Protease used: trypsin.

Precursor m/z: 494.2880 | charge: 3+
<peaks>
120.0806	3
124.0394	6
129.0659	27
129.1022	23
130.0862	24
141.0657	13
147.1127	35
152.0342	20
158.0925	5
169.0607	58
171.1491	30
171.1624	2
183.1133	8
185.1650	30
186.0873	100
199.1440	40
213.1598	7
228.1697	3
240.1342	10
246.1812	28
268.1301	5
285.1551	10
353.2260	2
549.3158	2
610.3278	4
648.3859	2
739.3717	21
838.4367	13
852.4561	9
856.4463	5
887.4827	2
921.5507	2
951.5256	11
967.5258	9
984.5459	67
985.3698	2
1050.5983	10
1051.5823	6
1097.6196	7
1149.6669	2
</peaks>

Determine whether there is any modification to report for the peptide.
No.

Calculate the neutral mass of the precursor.
1479.842 Da, where the mass equals 3 times (m/z − 1.00728).

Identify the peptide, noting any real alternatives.
GQVVIPVRQEEVK, 0.99

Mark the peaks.
186.0873: b2; 984.5459: y8; 169.0607: b2-NH3; 199.1440: internal VV; 147.1127: y1; 171.1491: internal VV-CO; 185.1650: internal VI-CO; 246.1812: y2; 130.0862: y1-NH3; 129.1022: y1-H2O; 739.3717: internal PVRQEE; 285.1551: b3; 967.5258: y8-NH3; 213.1598: internal VI; 1097.6196: y9; 158.0925: a2; 268.1301: b3-NH3; 610.3278: internal PVRQE; 228.1697: y2-H2O; 648.3859: y11^2; 887.4827: y7; 353.2260: internal PVR; 549.3158: y9^2